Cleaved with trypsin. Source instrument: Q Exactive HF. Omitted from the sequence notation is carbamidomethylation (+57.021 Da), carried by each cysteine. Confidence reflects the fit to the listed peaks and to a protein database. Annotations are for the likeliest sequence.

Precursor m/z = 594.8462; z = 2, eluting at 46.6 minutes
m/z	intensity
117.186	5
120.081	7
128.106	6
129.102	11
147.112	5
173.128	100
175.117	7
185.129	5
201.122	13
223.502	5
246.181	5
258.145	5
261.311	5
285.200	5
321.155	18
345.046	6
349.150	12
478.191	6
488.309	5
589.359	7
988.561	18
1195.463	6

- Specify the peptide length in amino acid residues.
  Its length is 12 residues.

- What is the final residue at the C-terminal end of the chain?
  Residue: lysine (K).

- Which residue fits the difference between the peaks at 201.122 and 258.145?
  Measured gap 57.023 versus residue mass 57.021: a match to glycine (G).

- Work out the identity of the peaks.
  147.112: y1 +K, 246.181: y2 +V, 488.309: y4 +EI, 589.359: y5 +T, 988.561: y10, 201.122: b2 +TV, 258.145: b3 +G, 129.102: y1-H2O, 173.128: a2

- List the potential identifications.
  TVGSGVVTEIVK
Assignment confidence: almost certain, 99%

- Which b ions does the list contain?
  b2 and b3.

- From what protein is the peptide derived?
  Elongation factor Tu (tuf, Q839G8, Enterococcus faecalis), residues 384 to 395.

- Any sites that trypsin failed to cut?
  No, none.